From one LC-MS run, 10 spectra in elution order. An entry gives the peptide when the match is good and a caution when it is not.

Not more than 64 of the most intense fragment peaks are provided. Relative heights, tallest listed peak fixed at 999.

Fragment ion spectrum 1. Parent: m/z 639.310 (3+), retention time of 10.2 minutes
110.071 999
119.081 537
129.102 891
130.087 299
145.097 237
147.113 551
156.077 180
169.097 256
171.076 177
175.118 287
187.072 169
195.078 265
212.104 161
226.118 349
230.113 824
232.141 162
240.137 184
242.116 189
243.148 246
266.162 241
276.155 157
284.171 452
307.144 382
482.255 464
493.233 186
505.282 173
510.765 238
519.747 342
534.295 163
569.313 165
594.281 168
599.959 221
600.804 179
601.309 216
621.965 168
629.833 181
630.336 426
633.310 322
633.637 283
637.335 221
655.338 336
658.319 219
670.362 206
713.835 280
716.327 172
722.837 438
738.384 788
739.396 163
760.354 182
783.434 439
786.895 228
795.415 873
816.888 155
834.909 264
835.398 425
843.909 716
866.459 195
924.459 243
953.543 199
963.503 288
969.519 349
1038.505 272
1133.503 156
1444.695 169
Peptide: TQNKEDC(cam)SGLKEELHK (99%)
Elemental formula: C78H130N24O30S
Explained intensity: 49%
Explained peaks:
imm. H 110.071
y1-H2O 129.102
y1-NH3 130.087
y1 147.113
b2-H2O 212.104
b2 230.113
y2-H2O 266.162
y2 284.171
y10++ 600.804
y10++ iso1 601.309
precursor-H2O+++ 633.310
precursor-NH3+++ 633.637
y5-H2O 637.335
y5 655.338
y11++ 658.319
y12-H2O++ 713.835
b6 716.327
y12++ 722.837
y6 783.434
y13++ 786.895
b14++ 816.888
y14-H2O++ 834.909
y14-NH3++ 835.398
y14++ 843.909
y8 953.543
b10 1133.503
y12 1444.695

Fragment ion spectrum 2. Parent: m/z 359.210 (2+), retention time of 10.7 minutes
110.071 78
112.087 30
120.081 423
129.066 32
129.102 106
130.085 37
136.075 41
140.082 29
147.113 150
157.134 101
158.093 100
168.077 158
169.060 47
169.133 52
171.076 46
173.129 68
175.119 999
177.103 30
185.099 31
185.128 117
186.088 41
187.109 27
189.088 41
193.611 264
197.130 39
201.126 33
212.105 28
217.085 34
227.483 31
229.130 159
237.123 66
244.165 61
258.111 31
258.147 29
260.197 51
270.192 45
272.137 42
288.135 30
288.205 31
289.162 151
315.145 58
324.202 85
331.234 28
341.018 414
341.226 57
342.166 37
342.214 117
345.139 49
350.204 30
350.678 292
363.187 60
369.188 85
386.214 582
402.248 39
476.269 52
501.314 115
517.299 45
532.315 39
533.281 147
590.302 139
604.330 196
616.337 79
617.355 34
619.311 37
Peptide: LSGEALK (90%)
Elemental formula: C31H56N8O11
Explained intensity: 11%
Explained peaks:
y1-H2O 129.102
y1-NH3 130.085
y1 147.113
a2 173.129
b2 201.126
b3 258.147
y2 260.197
y3 331.234
precursor-H2O++ 350.204
y5 517.299
y6 604.330

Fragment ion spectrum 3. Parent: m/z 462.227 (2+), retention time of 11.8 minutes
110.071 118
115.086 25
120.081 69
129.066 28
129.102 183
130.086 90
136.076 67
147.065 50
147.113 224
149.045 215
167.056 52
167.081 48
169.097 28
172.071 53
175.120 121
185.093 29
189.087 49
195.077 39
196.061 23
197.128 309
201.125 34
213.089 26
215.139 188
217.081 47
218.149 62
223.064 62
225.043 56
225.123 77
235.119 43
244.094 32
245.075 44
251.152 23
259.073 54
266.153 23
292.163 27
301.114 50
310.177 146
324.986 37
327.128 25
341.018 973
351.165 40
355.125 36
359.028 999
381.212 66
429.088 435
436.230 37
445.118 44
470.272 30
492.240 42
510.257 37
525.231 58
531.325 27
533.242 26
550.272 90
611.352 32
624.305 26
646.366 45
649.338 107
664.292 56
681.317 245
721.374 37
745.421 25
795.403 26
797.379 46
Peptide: ELGNEAYK (99%)
Elemental formula: C40H62N10O15
Explained intensity: 24%
Explained peaks:
y1-H2O 129.102
y1-NH3 130.086
imm. Y 136.076
y1 147.113
a2 215.139
b2-H2O 225.123
y2-H2O 292.163
int. GNE 301.114
y2 310.177
y3 381.212
y4-H2O 492.240
y4 510.257
b5-H2O 525.231
y5 624.305
y6-NH3 664.292
y6 681.317

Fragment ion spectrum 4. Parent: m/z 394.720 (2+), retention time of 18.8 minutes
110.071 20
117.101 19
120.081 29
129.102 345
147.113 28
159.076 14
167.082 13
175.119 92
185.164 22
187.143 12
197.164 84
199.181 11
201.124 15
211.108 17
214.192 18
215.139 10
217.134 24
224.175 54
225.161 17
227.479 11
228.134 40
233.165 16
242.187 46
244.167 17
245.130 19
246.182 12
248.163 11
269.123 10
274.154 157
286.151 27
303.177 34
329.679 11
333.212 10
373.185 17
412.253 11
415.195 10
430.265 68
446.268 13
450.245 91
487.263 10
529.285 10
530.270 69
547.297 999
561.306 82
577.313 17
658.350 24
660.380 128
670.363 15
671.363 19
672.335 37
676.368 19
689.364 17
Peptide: VQMPSVK (90%)
Elemental formula: C34H61N9O10S
Explained intensity: 23%
Explained peaks:
y1-H2O 129.102
y1 147.113
b2-NH3 211.108
b2 228.134
y2 246.182
y3 333.212
y4-H2O 412.253
y4 430.265
y5 561.306
y6-NH3 672.335
y6 689.364

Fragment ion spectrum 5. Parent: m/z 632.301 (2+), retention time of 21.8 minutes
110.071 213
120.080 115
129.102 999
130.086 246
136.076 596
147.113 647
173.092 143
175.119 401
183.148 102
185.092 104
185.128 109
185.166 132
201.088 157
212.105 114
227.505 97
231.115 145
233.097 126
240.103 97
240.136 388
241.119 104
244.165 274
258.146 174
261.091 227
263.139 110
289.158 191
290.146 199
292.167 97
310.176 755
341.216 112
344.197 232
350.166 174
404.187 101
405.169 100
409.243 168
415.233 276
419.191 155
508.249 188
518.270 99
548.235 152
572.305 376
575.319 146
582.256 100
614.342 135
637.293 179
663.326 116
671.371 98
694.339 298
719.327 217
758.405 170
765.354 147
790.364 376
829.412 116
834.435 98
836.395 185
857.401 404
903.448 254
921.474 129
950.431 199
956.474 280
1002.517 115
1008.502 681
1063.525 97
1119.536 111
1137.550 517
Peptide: EALNAQEGFER (90%)
Elemental formula: C53H82N16O20
Explained intensity: 13%
Explained peaks:
imm. F 120.080
a2 173.092
y1 175.119
b2 201.088
y4 508.249
y5 637.293
y6 765.354
y7 836.395
y8 950.431
y9 1063.525

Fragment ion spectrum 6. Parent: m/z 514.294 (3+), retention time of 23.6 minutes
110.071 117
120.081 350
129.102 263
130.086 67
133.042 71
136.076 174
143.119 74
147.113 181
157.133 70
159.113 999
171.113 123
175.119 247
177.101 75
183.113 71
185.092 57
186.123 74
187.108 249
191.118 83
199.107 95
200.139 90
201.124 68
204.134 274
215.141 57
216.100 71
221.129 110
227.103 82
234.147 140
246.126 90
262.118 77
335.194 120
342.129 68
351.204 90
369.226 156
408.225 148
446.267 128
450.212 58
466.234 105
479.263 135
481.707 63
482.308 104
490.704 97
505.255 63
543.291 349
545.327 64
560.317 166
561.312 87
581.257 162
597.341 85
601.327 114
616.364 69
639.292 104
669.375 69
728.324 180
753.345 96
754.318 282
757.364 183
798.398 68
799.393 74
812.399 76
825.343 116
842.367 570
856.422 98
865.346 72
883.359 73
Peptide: VSQEIEVRPGIVSK (60%)
Explained peaks:
y1-H2O 129.102
y1-NH3 130.086
y1 147.113
a2 159.113
b2 187.108
y4-NH3++ 215.141
y2 234.147
y12-NH3++ 669.375
Likely interfering peptide: KVFANPEDC(cam)AGFGK, charge 3, m/z 513.91; its peaks: y2 204.134, y3 351.204, y4 408.225, y5 479.263, b5 560.317, y6 639.292, y7 754.318, y8 883.359

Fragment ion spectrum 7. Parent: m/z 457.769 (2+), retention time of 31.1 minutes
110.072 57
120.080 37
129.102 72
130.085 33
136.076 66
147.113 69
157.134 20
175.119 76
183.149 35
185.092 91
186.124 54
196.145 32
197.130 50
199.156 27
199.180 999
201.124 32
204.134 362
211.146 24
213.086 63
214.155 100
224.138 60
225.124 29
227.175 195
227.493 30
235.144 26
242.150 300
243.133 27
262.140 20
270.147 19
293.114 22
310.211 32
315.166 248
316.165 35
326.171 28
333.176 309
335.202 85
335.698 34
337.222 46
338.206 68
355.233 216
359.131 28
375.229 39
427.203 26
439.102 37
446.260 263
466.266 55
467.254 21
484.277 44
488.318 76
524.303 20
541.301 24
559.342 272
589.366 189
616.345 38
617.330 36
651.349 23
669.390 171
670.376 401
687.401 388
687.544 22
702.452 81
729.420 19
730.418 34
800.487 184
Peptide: DPLTITVR (90%)
Elemental formula: C40H71N11O13
Explained intensity: 9%
Explained peaks:
y1 175.119
a2 185.092
b2 213.086
b3 326.171
y4 488.318
y5 589.366
y6 702.452

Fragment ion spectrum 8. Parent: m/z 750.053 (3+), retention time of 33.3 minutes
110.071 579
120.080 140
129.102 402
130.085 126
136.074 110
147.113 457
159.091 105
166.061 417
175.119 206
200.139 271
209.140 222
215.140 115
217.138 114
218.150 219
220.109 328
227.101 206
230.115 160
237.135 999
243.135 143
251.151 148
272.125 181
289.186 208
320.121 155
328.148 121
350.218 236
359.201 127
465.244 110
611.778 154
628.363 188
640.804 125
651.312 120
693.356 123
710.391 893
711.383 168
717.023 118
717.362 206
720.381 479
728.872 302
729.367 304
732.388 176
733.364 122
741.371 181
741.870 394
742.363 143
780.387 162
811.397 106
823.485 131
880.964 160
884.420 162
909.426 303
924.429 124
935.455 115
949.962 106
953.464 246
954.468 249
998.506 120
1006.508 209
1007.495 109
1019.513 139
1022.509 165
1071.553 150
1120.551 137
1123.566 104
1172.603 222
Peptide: VHLDIQVGEHTNNYPEIAAK (99%)
Elemental formula: C99H154N28O32
Explained intensity: 39%
Explained peaks:
imm. H 110.071
y1-H2O 129.102
y1-NH3 130.085
imm. Y 136.074
y1 147.113
y2-H2O 200.139
a2 209.140
y2 218.150
b2 237.135
y3 289.186
b3 350.218
b4 465.244
y6 628.363
y19+++ 717.023
y19+++ iso1 717.362
b13++ 729.367
y17++ 949.962
y18++ 1006.508
b18-NH3++ 1007.495
y9 1019.513
y10 1120.551

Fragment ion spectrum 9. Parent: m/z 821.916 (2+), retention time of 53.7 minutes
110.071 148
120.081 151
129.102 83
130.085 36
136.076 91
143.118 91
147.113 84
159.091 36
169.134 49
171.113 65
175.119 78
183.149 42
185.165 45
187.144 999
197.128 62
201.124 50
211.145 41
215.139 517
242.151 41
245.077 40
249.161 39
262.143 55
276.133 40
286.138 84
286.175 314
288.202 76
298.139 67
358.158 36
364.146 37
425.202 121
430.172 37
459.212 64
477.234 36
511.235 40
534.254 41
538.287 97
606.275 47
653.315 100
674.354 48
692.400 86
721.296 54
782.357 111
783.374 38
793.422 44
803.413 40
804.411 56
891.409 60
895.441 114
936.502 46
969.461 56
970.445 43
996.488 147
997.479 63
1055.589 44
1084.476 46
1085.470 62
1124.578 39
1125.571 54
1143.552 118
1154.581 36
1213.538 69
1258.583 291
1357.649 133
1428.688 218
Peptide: TIAVDFTLEDIYDK (99%)
Elemental formula: C75H115N15O26
Explained intensity: 67%
Explained peaks:
imm. F 120.081
y1-H2O 129.102
y1-NH3 130.085
imm. Y 136.076
int. AV-CO 143.118
y1 147.113
int. AV 171.113
a2 187.144
b2-H2O 197.128
b2 215.139
int. ED 245.077
int. AVD 286.138
b3 286.175
int. LED 358.158
y3 425.202
int. DFTL 477.234
y4 538.287
y5 653.315
y6 782.357
y7 895.441
y8 996.488
y9 1143.552
y10 1258.583
y11 1357.649
y12 1428.688

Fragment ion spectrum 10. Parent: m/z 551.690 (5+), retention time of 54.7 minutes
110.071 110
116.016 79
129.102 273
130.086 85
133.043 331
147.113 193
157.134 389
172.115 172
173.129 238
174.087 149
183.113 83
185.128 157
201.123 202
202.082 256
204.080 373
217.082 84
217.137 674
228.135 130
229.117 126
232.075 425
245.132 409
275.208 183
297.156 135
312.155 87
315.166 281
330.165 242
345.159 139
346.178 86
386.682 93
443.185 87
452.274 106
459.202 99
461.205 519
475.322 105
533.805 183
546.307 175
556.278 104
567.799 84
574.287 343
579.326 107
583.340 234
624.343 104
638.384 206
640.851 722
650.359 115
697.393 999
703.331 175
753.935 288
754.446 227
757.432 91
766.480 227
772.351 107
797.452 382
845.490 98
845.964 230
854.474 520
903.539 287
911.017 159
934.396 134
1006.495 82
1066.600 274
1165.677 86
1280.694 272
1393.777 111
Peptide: MLTDLEC(cam)AINSLIDVYHKYSLKK (99%)
Elemental formula: C123H200N30O37S2
Explained intensity: 89%
Explained peaks:
imm. H 110.071
y1-H2O 129.102
y1-NH3 130.086
imm. C(cam) 133.043
y1 147.113
int. AI-CO 157.134
int. SL-CO 173.129
int. NS-CO 174.087
int. SL-H2O 183.113
int. AI 185.128
int. SL 201.123
int. NS 202.082
int. C(cam)A-CO 204.080
int. TD 217.082
a2 217.137
int. IN 228.135
int. DL 229.117
int. C(cam)A 232.075
b2 245.132
y2 275.208
int. INS-H2O 297.156
int. LTD-H2O 312.155
int. INS 315.166
int. LTD 330.165
int. C(cam)AI 345.159
b3 346.178
y7++ 452.274
int. C(cam)AIN 459.202
b4 461.205
y4 475.322
y8++ 533.805
b5-H2O 556.278
b5 574.287
y9++ 583.340
y5 638.384
y10++ 640.851
y11++ 697.393
b6 703.331
y12++ 753.935
y6 766.480
y13++ 797.452
y14-NH3++ 845.964
y14++ 854.474
y7 903.539
y15++ 911.017
b8 934.396
y8 1066.600
y9 1165.677
y10 1280.694
y11 1393.777

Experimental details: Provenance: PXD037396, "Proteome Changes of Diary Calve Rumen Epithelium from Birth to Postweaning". Derived from Bos taurus. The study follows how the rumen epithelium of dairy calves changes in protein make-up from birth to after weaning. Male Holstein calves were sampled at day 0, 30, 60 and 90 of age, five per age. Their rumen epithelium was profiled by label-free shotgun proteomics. Recorded for this sample: strain: Holstein; material: rumen epithelium. Protease: trypsin. The fragmentation method was HCD, and the measurements were made on Q Exactive HF.